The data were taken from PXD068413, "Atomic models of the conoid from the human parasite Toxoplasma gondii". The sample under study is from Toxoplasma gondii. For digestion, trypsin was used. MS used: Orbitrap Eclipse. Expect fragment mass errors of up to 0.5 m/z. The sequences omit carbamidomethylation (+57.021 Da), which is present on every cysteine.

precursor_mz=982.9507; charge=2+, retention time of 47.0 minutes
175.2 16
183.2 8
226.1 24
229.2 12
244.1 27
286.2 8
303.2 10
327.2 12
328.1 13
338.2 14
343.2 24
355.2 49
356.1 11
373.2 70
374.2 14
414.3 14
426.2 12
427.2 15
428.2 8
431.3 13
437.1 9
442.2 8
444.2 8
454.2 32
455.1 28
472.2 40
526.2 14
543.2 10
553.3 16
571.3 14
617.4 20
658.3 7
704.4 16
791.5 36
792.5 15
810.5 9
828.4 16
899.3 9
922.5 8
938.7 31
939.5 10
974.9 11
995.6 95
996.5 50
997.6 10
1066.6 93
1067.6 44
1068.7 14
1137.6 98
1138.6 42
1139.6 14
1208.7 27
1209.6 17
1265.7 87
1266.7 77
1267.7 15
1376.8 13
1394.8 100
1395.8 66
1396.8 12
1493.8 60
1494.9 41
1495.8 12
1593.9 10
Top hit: ENEVVEGAAAGFSSGEQQR (prob. 99%)
Modifications: none; Explained intensity: 81%; Protein: ABC transporter transmembrane region domain-containing protein (TGME49_209190, A0A125YYJ9); Position in protein: 650-668; Measured neutral mass: 1963.887 Da; Order taken from the database: E1-N2, G15-E16
Peak assignments: 175.2 = y1, 226.1 = b2-H2O, 244.1 = b2, 303.2 = y2, 355.2 = b3-H2O, 373.2 = b3, 374.2 = b3 M+1, 414.3 = y3-NH3, 431.3 = y3, 444.2 = a4, 454.2 = b4-H2O, 472.2 = b4, 553.3 = b5-H2O, 571.3 = b5, 617.4 = y5, 704.4 = y6, 791.5 = y7, 792.5 = y7 M+1, 810.5 = b8-H2O, 828.4 = b8, 938.7 = y8, 939.5 = y8 M+1, 995.6 = y9, 996.5 = y9 M+1, 1066.6 = y10, 1067.6 = y10 M+1, 1137.6 = y11, 1138.6 = y11 M+1, 1208.7 = y12, 1209.6 = y12 M+1, 1265.7 = y13, 1266.7 = y13 M+1, 1376.8 = y14-H2O, 1394.8 = y14, 1395.8 = y14 M+1, 1493.8 = y15, 1494.9 = y15 M+1